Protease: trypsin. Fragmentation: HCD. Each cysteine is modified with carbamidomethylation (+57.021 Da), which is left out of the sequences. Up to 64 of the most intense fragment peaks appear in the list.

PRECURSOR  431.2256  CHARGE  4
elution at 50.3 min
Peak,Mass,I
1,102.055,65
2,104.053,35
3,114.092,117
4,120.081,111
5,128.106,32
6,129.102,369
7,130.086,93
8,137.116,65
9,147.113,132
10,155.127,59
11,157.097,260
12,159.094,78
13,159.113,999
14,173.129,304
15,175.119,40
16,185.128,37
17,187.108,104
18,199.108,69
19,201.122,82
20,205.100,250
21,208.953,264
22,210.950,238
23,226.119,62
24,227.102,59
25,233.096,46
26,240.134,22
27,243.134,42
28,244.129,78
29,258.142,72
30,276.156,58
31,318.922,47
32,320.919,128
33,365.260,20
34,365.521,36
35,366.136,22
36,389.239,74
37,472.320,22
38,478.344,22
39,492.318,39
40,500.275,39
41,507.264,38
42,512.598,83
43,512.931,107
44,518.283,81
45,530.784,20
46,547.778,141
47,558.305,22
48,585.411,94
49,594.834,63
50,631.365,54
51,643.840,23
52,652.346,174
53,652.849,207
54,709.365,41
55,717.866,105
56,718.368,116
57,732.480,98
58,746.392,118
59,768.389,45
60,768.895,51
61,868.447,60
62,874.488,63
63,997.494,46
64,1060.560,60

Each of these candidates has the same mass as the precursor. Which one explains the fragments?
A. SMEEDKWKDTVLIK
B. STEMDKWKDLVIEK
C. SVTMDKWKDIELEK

C.

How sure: very high
Matched peaks: 102.055 (E immonium), 104.053 (M immonium), 129.102 (y1-H2O), 130.086 (y1-NH3), 147.113 (y1), 159.094 (W immonium), 159.113 (a2), 187.108 (b2), 258.142 (y2-H2O), 276.156 (y2), 389.239 (y3), 500.275 (y4-H2O), 512.598 (y12+++), 512.931 (y12+++ M+1), 518.283 (y4), 530.784 (y8++), 558.305 (int. DKWK), 594.834 (y9++), 631.365 (y5), 643.840 (y10-NH3++), 652.346 (y10++), 652.849 (y10++ M+1), 717.866 (y11++), 718.368 (y11++ M+1), 746.392 (y6), 768.389 (y12++), 768.895 (y12++ M+1), 874.488 (y7), 1060.560 (y8)